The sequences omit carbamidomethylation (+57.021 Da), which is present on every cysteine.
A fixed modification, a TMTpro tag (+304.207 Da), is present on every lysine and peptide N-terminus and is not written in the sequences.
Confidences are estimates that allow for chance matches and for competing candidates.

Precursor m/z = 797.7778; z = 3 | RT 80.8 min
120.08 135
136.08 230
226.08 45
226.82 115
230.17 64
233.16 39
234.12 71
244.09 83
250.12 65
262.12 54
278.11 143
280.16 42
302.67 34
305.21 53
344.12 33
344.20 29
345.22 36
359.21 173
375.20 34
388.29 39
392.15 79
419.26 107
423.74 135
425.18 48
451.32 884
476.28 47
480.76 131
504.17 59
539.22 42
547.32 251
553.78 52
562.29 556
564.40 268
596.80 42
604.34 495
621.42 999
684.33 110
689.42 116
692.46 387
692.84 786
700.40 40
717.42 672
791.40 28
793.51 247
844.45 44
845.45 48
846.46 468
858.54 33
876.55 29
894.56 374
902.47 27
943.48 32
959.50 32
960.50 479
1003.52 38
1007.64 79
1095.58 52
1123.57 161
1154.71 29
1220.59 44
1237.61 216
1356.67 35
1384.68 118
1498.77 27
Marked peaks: 451.32 [y1 +K] | 564.40 [y2 +L] | 621.42 [y3 +G] | 692.46 [y4 +A] | 793.51 [y5 +T] | 894.56 [y6 +T] | 1007.64 [y7 +I] | 1154.71 [y8 +F] | 419.26 [b1 +N] | 476.28 [b2 +G] | 547.32 [b3 +A] | 604.34 [b4 +G] | 717.42 [b5 +I] | 846.46 [b6 +E] | 960.50 [b7 +N] | 1123.57 [b8 +Y] | 1237.61 [b9 +N] | 1384.68 [b10 +F] | 876.55 [y6-H2O] | 700.40 [b5-NH3] | 943.48 [b7-NH3] | 1220.59 [b9-NH3] | 689.42 [a5] | 1095.58 [a8] | 226.08 [EN-H2O internal] | 234.12 [NF-CO internal] | 244.09 [EN internal] | 250.12 [NY-CO internal] | 262.12 [NF internal] | 278.11 [NY internal] | 375.20 [NFI internal] | 392.15 [NYN internal] | 425.18 [YNF internal] | 539.22 [NYNF internal] | 120.08 [F immonium] | 136.08 [Y immonium] | 305.21 [cleaved tag]
Candidate peptides:
- NGAGIENYNFITTAGLK (0.99)
Calculated mass: 2390.3091 Da | Precursor error: +1.0 ppm | Cleavages seen: 16 of 16 | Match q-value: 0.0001 | Observed mass: 2390.312 Da

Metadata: The peptides come from proteins digested with trypsin. MS used: Orbitrap Fusion Lumos.